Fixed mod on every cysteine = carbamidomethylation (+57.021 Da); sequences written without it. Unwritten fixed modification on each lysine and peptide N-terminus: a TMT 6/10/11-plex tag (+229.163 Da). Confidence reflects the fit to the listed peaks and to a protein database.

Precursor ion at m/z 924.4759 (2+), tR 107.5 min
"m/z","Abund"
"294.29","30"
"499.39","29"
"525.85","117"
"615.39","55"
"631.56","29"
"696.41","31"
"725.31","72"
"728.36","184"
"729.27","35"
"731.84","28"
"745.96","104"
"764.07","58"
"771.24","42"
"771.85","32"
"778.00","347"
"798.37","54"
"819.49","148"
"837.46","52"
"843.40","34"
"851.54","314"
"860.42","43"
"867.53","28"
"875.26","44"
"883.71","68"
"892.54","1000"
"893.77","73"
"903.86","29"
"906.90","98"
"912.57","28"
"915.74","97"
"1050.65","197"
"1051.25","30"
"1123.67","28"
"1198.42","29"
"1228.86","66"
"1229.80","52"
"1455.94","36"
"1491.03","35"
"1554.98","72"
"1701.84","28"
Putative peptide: LRPEPLDM[Oxidation]EEVFQ [99%]
Molecular formula: C79[13C]4H131N18[15N]O26S
Mass error: +1.9 ppm
Intensity explained: 41%
Backbone bonds with an ion: 6 of 12
Protein match: Ribosome biogenesis protein BRX1 (PAPYR_2940, A0ABQ8USL6)
Taxon: Paratrimastix pyriformis
Identified fragments: 294.29 (y2), 499.39 (b2), 525.85 (b7++), 725.31 (b4), 728.36 (b10++), 778.00 (b11++), 798.37 (y6), 851.54 (b12++), 915.74 (precursor-H2O++), 1050.65 (b7), 1123.67 (y9), 1455.94 (b10), 1554.98 (b11), 1701.84 (b12)

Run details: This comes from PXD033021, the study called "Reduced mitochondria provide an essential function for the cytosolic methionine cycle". The sample comes from Paratrimastix pyriformis. The sample: material: cells; tmt channels: differential centrifugation subcellular fractions (LOPIT). Digestion protease: trypsin. For these measurements the instrument was Orbitrap Fusion and fragmentation was done by CID. The fragment scans are low resolution (about ±0.5 m/z).